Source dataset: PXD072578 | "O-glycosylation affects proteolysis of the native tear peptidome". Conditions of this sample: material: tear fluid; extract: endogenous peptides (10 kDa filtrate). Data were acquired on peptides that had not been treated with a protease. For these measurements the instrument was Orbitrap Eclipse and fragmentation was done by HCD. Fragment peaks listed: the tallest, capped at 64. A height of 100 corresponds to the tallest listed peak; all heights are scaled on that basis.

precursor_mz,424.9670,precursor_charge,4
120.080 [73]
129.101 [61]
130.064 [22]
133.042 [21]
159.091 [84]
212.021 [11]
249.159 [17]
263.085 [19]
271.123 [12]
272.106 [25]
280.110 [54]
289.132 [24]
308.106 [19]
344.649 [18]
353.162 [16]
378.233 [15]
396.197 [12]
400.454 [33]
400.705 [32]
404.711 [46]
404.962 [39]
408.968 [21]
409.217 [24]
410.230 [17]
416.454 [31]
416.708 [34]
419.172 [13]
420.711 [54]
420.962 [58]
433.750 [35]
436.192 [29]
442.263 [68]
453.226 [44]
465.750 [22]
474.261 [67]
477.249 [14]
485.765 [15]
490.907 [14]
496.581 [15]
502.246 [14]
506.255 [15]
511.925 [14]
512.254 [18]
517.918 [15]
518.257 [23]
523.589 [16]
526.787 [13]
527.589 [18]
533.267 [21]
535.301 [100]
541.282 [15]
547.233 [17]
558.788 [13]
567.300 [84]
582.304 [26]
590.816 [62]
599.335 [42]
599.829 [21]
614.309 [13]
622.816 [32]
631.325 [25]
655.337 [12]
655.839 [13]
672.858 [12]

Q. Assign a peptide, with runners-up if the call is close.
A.
#1 KC(cam)FQWQRNM(ox)RKV: 0.99

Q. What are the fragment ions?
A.
- y8-CH4SO++, 535.301
- y8++, 567.300
- immonium W, 159.091
- immonium F, 120.080
- y7-CH4SO++, 442.263
- y7++, 474.261
- precursor-NH3++++ isotope, 420.962
- precursor-NH3++++, 420.711
- y9-NH3++, 622.816
- b3, 436.192
- b2-NH3, 272.106
- y9++, 631.325
- b2, 289.132
- precursor-CH4SO++++ isotope, 409.217
- y7-NH3++, 465.750
- precursor-CH4SO++++, 408.968
- immonium C(cam), 133.042
- b4-NH3, 547.233
- y6++, 410.230
- y11+++, 523.589
- y6-CH4SO++, 378.233
- b3-NH3, 419.172
- y8-NH3++, 558.788
- b2-H2O, 271.123

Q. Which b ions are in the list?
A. b2 and b3.